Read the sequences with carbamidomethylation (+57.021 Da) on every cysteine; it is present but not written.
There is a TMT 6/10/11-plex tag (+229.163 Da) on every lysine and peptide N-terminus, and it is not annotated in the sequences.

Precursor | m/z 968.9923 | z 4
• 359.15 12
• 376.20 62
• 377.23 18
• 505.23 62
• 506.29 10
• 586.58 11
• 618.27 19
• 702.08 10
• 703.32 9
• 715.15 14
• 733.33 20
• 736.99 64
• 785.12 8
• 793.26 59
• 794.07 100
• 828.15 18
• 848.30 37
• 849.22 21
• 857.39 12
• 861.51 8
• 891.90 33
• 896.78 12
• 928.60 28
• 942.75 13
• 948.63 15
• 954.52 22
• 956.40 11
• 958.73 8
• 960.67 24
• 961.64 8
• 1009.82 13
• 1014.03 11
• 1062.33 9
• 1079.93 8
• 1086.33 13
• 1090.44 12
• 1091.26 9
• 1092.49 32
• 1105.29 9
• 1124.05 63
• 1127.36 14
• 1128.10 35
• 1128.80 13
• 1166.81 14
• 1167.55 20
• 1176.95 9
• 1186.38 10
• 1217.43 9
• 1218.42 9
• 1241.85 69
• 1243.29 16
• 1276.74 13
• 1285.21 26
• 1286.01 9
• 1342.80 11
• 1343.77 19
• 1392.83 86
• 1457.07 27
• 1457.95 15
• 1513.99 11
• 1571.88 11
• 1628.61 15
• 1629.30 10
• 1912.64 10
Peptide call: EPWDGKDGELPVEDDIDLSDVELDDLEK
Chance of being right: 99%
Modified residues: only the fixed ones
Error: +1.4 ppm
Cleavages seen: 15 of 27
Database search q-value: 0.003
Species: Mus musculus
Neutral mass: 3871.940 Da
Peak assignments:
• 359.15 12 "b(1)+"
• 376.20 62 "y(1)+"
• 377.23 18 "y(1)+ M+1"
• 505.23 62 "y(2)+"
• 506.29 10 "y(2)+ M+1"
• 586.58 11 "none"
• 618.27 19 "y(3)+"
• 702.08 10 "none"
• 703.32 9 "none"
• 715.15 14 "none"
• 733.33 20 "y(4)+"
• 736.99 64 "b(9)++"
• 785.12 8 "none"
• 793.26 59 "b(10)++"
• 794.07 100 "none"
• 828.15 18 "none"
• 848.30 37 "y(5)+"
• 849.22 21 "y(5)+ M+1"
• 857.39 12 "none"
• 861.51 8 "none"
• 891.90 33 "b(12)++"
• 896.78 12 "none"
• 928.60 28 "none"
• 942.75 13 "none"
• 948.63 15 "none"
• 954.52 22 "none"
• 956.40 11 "b(13)++"
• 958.73 8 "none"
• 960.67 24 "none"
• 961.64 8 "none"
• 1009.82 13 "none"
• 1014.03 11 "none"
• 1062.33 9 "none"
• 1079.93 8 "none"
• 1086.33 13 "none"
• 1090.44 12 "y(7)+"
• 1091.26 9 "y(7)+ M+1"
• 1092.49 32 "none"
• 1105.29 9 "none"
• 1124.05 63 "none"
• 1127.36 14 "b(16)++"
• 1128.10 35 "none"
• 1128.80 13 "none"
• 1166.81 14 "none"
• 1167.55 20 "none"
• 1176.95 9 "none"
• 1186.38 10 "none"
• 1217.43 9 "none"
• 1218.42 9 "none"
• 1241.85 69 "b(18)++"
• 1243.29 16 "none"
• 1276.74 13 "none"
• 1285.21 26 "b(19)++ or y(21)-H2O++"
• 1286.01 9 "none"
• 1342.80 11 "b(20)++ or y(22)-H2O++"
• 1343.77 19 "b(8)+"
• 1392.83 86 "none"
• 1457.07 27 "b(22)++"
• 1457.95 15 "none"
• 1513.99 11 "none"
• 1571.88 11 "none"
• 1628.61 15 "b(25)++"
• 1629.30 10 "none"
• 1912.64 10 "none"

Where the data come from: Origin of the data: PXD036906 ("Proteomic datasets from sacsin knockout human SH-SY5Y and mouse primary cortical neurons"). Taxon: Mus musculus. Digestion protease: trypsin. Spectra were acquired by CID fragmentation. The fragment scans are low resolution (about ±0.5 m/z).